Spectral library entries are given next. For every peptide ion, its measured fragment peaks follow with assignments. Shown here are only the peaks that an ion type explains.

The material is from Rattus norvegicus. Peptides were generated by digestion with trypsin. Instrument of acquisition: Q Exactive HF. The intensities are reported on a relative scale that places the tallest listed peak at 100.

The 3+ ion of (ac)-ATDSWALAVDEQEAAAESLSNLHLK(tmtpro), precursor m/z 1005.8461
159.092 27 immonium W
217.082 13 internal TD
258.109 12 internal EQ
286.104 24 internal TDS-H2O
304.114 12 internal TDS
312.119 26 b3-H2O
330.130 28 b3
399.151 63 b4-H2O
417.162 69 b4
451.320 59 y1
564.404 51 y2
585.230 93 b5-H2O
603.241 44 b5
656.267 17 b6-H2O
674.278 100 b6
701.463 81 y3
787.362 27 b7
814.547 22 y4
928.589 20 y5
1015.622 59 y6
1128.707 27 y7
1215.738 64 y8
1344.781 52 y9
1415.818 73 y10
1486.855 60 y11
1557.893 55 y12
1686.934 29 y13
1797.968 16 y14-NH3
1814.993 15 y14
1944.036 16 y15
2041.042 13 y16-H2O
2059.063 47 y16
2158.133 35 y17
2211.149 12 y18-H2O
2229.169 36 y18
2342.253 18 y19
Match confidence: 99%